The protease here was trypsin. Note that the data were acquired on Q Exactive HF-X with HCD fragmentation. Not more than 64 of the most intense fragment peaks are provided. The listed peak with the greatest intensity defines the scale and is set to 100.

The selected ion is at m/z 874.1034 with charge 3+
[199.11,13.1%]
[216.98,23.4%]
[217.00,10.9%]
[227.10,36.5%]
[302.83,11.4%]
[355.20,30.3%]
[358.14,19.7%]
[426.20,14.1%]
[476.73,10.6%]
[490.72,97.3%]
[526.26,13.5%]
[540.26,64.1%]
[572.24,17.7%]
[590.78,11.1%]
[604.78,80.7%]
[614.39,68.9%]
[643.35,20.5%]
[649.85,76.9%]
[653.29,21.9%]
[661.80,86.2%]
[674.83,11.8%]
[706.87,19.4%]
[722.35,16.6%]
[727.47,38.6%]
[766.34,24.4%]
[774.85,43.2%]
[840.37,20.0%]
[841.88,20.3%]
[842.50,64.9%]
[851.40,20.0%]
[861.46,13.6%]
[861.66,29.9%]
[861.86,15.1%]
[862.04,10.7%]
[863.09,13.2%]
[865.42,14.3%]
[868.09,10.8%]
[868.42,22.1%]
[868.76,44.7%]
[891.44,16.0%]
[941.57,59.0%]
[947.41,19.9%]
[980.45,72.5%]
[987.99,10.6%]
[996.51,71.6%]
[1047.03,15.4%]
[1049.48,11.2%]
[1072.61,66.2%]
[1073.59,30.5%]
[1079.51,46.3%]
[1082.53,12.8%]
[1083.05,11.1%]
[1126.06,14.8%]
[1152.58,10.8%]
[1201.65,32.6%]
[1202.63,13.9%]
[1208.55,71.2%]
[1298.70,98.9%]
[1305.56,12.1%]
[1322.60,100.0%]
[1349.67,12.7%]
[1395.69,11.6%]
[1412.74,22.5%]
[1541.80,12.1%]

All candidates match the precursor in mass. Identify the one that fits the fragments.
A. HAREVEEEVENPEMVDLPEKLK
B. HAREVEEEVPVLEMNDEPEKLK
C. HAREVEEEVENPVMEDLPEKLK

Answer: A

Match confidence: 99%
Fragment assignments:
- PE-CO internal, 199.11
- PE internal, 227.10
- PEK internal, 355.20
- PEM internal, 358.14
- b7^2, 426.20
- b8^2, 490.72
- b9^2, 540.26
- PEMVD internal, 572.24
- b10^2, 604.78
- y5, 614.39
- y11^2, 649.85
- b11-NH3^2, 653.29
- b11^2, 661.80
- y12^2, 706.87
- b6, 722.35
- y6, 727.47
- b13-NH3^2, 766.34
- b13^2, 774.85
- b14^2, 840.37
- y7, 842.50
- b7, 851.40
- parent-H2O^3, 868.09
- parent-NH3^3, 868.42
- parent-NH3^3 iso1, 868.76
- y8, 941.57
- b16^2, 947.41
- b8, 980.45
- y9, 1072.61
- b9, 1079.51
- y10, 1201.65
- b10, 1208.55
- y11, 1298.70
- b11-NH3, 1305.56
- b11, 1322.60
- y12, 1412.74
- y13, 1541.80